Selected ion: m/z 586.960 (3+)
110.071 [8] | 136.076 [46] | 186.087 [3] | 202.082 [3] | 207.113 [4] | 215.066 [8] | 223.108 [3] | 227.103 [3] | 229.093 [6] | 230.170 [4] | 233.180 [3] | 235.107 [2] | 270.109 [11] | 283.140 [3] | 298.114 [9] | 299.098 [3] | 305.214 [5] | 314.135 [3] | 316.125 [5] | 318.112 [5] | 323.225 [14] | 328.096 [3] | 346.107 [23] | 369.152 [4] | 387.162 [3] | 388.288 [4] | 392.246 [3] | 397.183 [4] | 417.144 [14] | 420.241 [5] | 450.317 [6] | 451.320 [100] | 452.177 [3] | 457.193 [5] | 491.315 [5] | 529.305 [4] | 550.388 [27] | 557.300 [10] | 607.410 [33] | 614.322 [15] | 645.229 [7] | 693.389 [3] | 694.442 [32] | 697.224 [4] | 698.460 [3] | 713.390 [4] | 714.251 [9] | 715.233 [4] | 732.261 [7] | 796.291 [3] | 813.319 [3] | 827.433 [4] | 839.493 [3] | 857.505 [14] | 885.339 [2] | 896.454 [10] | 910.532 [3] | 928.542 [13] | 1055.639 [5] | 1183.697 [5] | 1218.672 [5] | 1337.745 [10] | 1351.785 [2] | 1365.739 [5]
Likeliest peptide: (ac)-GDMANNSVAYSGVK(tmtpro)
Reliability: 99%
Intensity explained: 68% | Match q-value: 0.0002 | Protein: Plasma membrane calcium-transporting ATPase 1 (Atp2b1, P11505) | Observed mass: 1757.858 Da | Stretches of unproven order: G1-D2
Peak assignments:
- 451.320: y(1)
- 550.388: y(2)
- 607.410: y(3)
- 694.442: y(4)
- 857.505: y(5)
- 928.542: y(6)
- 215.066: b(2)
- 346.107: b(3)
- 417.144: b(4)
- 645.229: b(6)
- 732.261: b(7)
- 839.493: y(5)-H2O
- 910.532: y(6)-H2O
- 328.096: b(3)-H2O
- 714.251: b(7)-H2O
- 715.233: b(7)-NH3
- 813.319: b(8)-H2O
- 885.339: b(9)-NH3
- 318.112: a(3)
- 186.087: int. AN
- 202.082: int. NS
- 207.113: int. AY-CO
- 229.093: int. NN
- 235.107: int. AY
- 298.114: int. NNS-H2O
- 316.125: int. NNS
- 387.162: int. ANNS
- 136.076: imm Y
- 305.214: cleaved tag

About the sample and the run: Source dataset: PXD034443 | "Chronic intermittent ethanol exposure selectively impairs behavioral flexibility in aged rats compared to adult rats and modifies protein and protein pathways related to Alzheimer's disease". Sample origin: Rattus norvegicus. Protein cleavage by trypsin. Analysis was carried out on Q Exactive HF.